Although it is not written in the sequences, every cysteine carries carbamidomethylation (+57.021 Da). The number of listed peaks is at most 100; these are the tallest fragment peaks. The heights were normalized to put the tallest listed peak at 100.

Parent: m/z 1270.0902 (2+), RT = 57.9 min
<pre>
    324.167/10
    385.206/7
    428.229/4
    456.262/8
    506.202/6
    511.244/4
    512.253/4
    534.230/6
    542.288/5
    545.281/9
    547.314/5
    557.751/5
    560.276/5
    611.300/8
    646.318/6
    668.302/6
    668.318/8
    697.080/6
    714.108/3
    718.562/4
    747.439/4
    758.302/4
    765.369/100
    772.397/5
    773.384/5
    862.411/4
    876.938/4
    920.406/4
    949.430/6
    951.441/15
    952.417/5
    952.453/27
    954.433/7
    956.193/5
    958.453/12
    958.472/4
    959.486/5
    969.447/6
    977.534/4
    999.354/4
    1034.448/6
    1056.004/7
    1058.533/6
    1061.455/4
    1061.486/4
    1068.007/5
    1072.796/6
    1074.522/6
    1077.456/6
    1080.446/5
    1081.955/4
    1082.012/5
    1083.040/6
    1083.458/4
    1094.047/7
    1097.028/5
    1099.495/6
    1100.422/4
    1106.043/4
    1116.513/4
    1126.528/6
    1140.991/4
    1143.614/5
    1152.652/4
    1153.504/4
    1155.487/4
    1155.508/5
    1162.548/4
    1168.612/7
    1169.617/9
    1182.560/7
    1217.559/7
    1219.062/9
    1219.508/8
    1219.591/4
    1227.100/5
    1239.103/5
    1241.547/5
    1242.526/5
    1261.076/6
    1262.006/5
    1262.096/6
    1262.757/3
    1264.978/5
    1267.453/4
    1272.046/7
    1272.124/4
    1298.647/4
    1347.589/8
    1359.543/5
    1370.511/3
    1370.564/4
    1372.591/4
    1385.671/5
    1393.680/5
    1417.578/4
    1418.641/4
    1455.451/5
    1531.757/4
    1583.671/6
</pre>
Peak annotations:
mz,ion
324.17,y3 +APH
611.30,y5 +TW
668.32,y6 +G
765.37,y7 +P
951.44,y8 +W
542.29,b5
772.40,b7 +TE
1219.51,b11
1347.59,b12 +Q
1034.45,y18-NH3^2
1155.51,y20-NH3^2
1261.08,p-H2O^2
428.23,int(QIW)
Proposed peptide: VIQNSTECTDAQQIWPGTWAPH (favoured)
Neutral mass: 2538.166 Da

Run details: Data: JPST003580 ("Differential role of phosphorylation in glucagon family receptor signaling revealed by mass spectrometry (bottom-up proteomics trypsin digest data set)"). The sample was taken from Homo sapiens. Sample conditions: strain: FreeStyle 293-F; material: cells; treatment: biotinylated GCGR agonist; dose: 1 µM; time: 10 min. Protease: trypsin.